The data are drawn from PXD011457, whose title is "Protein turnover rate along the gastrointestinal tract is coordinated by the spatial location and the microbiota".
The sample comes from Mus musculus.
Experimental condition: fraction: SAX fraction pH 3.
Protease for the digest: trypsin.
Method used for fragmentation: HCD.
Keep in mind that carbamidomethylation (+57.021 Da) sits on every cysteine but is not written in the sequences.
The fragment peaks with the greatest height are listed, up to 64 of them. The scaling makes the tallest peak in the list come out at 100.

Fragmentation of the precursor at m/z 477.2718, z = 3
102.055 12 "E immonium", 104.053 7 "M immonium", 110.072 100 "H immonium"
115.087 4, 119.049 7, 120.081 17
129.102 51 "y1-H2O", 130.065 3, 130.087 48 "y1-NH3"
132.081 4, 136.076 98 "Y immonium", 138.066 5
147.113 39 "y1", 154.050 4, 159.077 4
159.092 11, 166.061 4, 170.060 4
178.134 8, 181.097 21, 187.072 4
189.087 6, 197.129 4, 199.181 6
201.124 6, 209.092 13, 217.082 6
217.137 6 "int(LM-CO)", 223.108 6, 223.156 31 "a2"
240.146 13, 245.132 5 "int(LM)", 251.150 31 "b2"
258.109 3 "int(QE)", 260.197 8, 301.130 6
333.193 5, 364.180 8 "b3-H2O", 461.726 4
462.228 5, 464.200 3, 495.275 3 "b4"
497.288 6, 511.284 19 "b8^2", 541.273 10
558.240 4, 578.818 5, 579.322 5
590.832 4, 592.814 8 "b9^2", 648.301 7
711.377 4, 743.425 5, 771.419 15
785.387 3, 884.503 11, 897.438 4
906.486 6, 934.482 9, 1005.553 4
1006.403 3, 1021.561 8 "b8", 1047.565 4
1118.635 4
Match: HLMLLRQEYVK, 99%
Modified residues: none | Elemental formula: C65H108N18O16S | Calculated monoisotopic mass: 1428.7911 Da | Precursor mass error: +1.7 ppm | Bond coverage: 5 of 10 | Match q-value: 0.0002 | Protein's organism: Mus musculus | Observed mass: 1428.794 Da